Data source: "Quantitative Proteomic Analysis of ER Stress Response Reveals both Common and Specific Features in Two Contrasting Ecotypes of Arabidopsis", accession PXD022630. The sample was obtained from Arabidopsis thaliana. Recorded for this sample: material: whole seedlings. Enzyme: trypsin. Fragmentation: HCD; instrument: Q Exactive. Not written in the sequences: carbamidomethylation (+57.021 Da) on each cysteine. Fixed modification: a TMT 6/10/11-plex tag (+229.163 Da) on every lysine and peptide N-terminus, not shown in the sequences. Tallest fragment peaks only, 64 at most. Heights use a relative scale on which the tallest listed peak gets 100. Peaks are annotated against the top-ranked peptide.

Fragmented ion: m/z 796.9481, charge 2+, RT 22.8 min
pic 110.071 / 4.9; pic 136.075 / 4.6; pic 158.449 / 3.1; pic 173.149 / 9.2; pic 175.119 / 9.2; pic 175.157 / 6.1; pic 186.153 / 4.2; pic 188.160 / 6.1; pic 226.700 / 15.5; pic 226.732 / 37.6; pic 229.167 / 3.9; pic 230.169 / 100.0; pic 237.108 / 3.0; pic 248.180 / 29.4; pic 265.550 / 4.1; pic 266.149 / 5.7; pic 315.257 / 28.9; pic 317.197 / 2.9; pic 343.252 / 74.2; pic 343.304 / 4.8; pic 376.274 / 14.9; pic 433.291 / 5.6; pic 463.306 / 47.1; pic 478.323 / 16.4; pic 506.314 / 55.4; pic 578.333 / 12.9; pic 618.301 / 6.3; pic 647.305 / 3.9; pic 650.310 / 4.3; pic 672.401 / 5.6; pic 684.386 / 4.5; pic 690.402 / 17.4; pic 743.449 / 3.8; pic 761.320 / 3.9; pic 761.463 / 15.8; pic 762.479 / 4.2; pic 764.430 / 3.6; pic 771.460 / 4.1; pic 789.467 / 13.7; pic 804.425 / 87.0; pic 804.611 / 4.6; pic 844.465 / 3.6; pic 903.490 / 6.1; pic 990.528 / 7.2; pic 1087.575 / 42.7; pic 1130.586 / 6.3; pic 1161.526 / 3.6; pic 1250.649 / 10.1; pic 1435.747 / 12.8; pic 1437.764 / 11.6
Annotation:
  136.075 imm. Y
  230.169 tag ion
  315.257 a1
  343.252 b1
  376.274 y1
  463.306 y2
  478.323 a2
  506.314 b2
  578.333 y3
  690.402 b4
  761.463 a5
  762.479 a5 iso1
  771.460 b5-H2O
  789.467 b5
  804.425 y5
  903.490 y6
  990.528 y7
  1087.575 y8
  1130.586 b8
  1250.649 y9
Interpretation: LYPSVPEDSK
Est. probability: 99%
Chemical formula: C67[13C]8H119N13[15N]2O22; Mass error: -2.9 ppm; Bond coverage: 8 of 9; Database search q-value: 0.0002; Observed mass: 1591.882 Da; Stretches of unproven order: P6-E7